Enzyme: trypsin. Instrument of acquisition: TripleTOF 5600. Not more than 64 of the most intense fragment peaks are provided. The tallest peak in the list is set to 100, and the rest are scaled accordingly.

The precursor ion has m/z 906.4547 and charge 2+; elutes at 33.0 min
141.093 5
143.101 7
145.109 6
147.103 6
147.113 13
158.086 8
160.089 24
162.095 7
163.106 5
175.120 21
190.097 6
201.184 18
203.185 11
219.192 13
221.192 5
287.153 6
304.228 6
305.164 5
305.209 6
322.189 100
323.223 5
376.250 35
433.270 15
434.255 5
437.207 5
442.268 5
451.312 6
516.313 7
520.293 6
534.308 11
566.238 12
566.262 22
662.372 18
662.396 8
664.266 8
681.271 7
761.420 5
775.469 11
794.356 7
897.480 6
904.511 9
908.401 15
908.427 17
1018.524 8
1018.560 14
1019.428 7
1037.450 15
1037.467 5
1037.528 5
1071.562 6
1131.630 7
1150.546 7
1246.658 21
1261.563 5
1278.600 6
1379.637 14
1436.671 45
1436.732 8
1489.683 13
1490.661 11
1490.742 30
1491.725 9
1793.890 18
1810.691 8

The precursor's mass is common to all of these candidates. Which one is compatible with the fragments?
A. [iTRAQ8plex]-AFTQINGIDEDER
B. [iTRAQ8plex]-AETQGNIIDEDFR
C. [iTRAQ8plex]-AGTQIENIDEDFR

C.

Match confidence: almost certain
Peak labels: 175.120 [y1]; 322.189 [y2]; 437.207 [y3]; 566.262 [y4]; 681.271 [y5]; 794.356 [y6]; 908.401 [y7]; 1037.450 [y8]; 1150.546 [y9]; 1278.600 [y10]; 1379.637 [y11]; 1436.671 [y12]; 376.250 [b1]; 433.270 [b2]; 534.308 [b3]; 662.372 [b4]; 775.469 [b5]; 904.511 [b6]; 1018.560 [b7]; 1131.630 [b8]; 1246.658 [b9]; 1490.742 [b11]; 305.164 [y2-17]; 664.266 [y5-17]; 1019.428 [y8-18]; 1261.563 [y10-17]; 516.313 [b3-18]